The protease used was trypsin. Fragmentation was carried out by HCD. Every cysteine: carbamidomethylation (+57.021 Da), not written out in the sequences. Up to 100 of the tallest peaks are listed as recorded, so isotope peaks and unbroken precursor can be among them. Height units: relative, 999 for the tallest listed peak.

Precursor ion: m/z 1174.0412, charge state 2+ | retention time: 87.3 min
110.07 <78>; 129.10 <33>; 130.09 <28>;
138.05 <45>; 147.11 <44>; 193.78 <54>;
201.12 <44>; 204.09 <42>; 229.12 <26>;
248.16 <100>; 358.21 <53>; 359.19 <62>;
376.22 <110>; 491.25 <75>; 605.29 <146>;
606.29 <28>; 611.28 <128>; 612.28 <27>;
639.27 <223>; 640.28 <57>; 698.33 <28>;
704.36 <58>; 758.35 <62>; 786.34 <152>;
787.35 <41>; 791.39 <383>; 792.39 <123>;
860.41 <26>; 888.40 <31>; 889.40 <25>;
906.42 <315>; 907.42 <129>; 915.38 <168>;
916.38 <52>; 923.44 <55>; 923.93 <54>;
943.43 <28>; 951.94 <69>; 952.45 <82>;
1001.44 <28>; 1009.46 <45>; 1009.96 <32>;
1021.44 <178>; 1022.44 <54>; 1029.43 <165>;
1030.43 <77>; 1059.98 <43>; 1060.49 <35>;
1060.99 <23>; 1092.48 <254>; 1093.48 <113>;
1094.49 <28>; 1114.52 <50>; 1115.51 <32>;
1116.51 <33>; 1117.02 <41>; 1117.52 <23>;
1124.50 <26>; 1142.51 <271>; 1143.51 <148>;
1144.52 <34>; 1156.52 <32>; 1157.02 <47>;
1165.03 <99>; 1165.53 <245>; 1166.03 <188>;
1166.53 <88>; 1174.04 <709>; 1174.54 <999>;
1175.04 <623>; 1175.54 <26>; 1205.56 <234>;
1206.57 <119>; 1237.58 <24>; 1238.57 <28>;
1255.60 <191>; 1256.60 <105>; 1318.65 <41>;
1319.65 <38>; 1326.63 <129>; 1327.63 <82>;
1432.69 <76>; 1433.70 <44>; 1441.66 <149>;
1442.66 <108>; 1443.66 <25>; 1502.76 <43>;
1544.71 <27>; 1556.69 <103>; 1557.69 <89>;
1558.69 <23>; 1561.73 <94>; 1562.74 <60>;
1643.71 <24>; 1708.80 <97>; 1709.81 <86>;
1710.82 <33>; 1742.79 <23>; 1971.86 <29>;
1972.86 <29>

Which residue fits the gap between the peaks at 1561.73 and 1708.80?
For a gap of 147.07, the match is phenylalanine (F), with residue mass 147.07.

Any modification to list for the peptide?
Yes. To report: deamidation on N14.

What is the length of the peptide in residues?
21 amino acid residues.

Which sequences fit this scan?
DLTDGHFENILADN[+0.9840]SVNDQTK
Certainty: 0.99

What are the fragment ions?
110.07 (imm H) | 129.10 (y(1)-H2O) | 130.09 (y(1)-NH3) | 147.11 (y(1)) | 201.12 (a(2)) | 229.12 (b(2)) | 248.16 (y(2)) | 358.21 (y(3)-H2O) | 359.19 (y(3)-NH3) | 376.22 (y(3)) | 491.25 (y(4)) | 605.29 (y(5)) | 606.29 (y(5) iso1) | 611.28 (a(6)) | 612.28 (a(6) iso1) | 639.27 (b(6)) | 640.28 (b(6) iso1) | 704.36 (y(6)) | 758.35 (a(7)) | 786.34 (b(7)) | 787.35 (b(7) iso1) | 791.39 (y(7)) | 792.39 (y(7) iso1) | 888.40 (y(8)-H2O) | 906.42 (y(8)) | 907.42 (y(8) iso1) | 915.38 (b(8)) | 916.38 (b(8) iso1) | 923.44 (y(16)^2) | 923.93 (y(16)^2 iso1) | 943.43 (y(17)-NH3^2) | 951.94 (y(17)^2) | 952.45 (y(17)^2 iso1) | 1009.46 (y(18)^2) | 1009.96 (y(18)^2 iso1) | 1021.44 (y(9)) | 1022.44 (y(9) iso1) | 1029.43 (b(9)) | 1030.43 (b(9) iso1) | 1059.98 (y(19)^2) | 1060.49 (y(19)^2 iso1) | 1060.99 (y(19)^2 iso2) | 1092.48 (y(10)) | 1093.48 (y(10) iso1) | 1094.49 (y(10) iso2) | 1114.52 (a(10)) | 1115.51 (a(10) iso1) | 1116.51 (y(20)^2) | 1117.02 (y(20)^2 iso1) | 1117.52 (y(20)^2 iso2) | 1124.50 (b(10)-H2O) | 1142.51 (b(10)) | 1143.51 (b(10) iso1) | 1144.52 (b(10) iso2) | 1165.03 (precursor-H2O^2) | 1165.53 (precursor-NH3^2) | 1166.03 (precursor-NH3^2 iso1) | 1166.53 (precursor-NH3^2 iso2) | 1174.04 (precursor^2) | 1174.54 (precursor^2 iso1) | 1175.04 (precursor^2 iso2) | 1175.54 (precursor^2 iso3) | 1205.56 (y(11)) | 1206.57 (y(11) iso1) | 1237.58 (b(11)-H2O) | 1238.57 (b(11)-NH3) | 1255.60 (b(11)) | 1256.60 (b(11) iso1) | 1318.65 (y(12)) | 1319.65 (y(12) iso1) | 1326.63 (b(12)) | 1327.63 (b(12) iso1) | 1432.69 (y(13)) | 1433.70 (y(13) iso1) | 1441.66 (b(13)) | 1442.66 (b(13) iso1) | 1443.66 (b(13) iso2) | 1544.71 (y(14)-NH3) | 1556.69 (b(14)) | 1557.69 (b(14) iso1) | 1558.69 (b(14) iso2) | 1561.73 (y(14)) | 1562.74 (y(14) iso1) | 1643.71 (b(15)) | 1708.80 (y(15)) | 1709.81 (y(15) iso1) | 1710.82 (y(15) iso2) | 1742.79 (b(16)) | 1971.86 (b(18)) | 1972.86 (b(18) iso1)

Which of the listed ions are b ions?
b2, b6, b7, b8, b9, b10, b11, b12, b13, b14, b15, b16 and b18.

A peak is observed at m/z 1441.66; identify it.
m/z 1441.66 is due to b(13), that is, the first 13 residues (DLTDGHFENILAD), charge 1+.

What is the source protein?
Serpin B5 (SERPINB5, P36952), residues 138 to 158.

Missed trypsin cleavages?
None were missed.